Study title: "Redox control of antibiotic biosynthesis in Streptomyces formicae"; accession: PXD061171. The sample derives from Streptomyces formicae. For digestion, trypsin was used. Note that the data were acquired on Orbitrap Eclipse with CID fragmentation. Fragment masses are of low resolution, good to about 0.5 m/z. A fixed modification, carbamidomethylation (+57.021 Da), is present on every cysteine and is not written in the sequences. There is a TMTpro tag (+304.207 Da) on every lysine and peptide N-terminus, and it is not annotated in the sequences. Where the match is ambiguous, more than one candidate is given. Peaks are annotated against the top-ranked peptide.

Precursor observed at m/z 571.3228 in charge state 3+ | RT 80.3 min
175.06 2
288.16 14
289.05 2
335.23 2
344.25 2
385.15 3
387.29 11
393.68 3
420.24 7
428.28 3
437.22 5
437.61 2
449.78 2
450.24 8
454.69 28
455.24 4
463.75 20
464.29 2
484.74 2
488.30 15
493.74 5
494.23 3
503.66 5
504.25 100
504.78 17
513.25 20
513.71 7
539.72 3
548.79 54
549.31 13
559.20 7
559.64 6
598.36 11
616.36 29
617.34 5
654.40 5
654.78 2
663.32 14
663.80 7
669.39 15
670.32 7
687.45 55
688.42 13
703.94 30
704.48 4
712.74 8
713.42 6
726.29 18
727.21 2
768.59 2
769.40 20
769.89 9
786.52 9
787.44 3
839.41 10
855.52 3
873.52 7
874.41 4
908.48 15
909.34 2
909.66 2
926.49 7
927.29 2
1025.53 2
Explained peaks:
  175.06 y1
  288.16 y2
  387.29 y3
  488.30 y4
  616.36 y5
  687.45 y6
  344.25 y6(2+)
  786.52 y7
  393.68 y7(2+)
  873.52 y8
  437.22 y8(2+)
  493.74 y9(2+)
  726.29 b3
  839.41 b4
  926.49 b5
  463.75 b5(2+)
  1025.53 b6
  513.25 b6(2+)
  548.79 b7(2+)
  663.32 b9(2+)
  712.74 b10(2+)
  769.89 b11(2+)
  598.36 y5-18
  669.39 y6-18
  335.23 y6-18(2+)
  855.52 y8-18
  428.28 y8-18(2+)
  908.48 b5-18
  504.25 b6-18(2+)
  654.40 b9-18(2+)
  703.94 b10-18(2+)
  617.34 y5 M+1
  670.32 y6-18 M+1
  688.42 y6 M+1
  727.21 b3 M+1
  787.44 y7 M+1
  874.41 y8 M+1
  909.34 b5-18 M+1
Match: EYELSVAQTVLR (secure)
PTMs: only the fixed ones
Molecular formula: C70[13C]7H127N17[15N]2O24
Bonds covered: 9 of 11
Order not fixed by the main ion series: E1-E3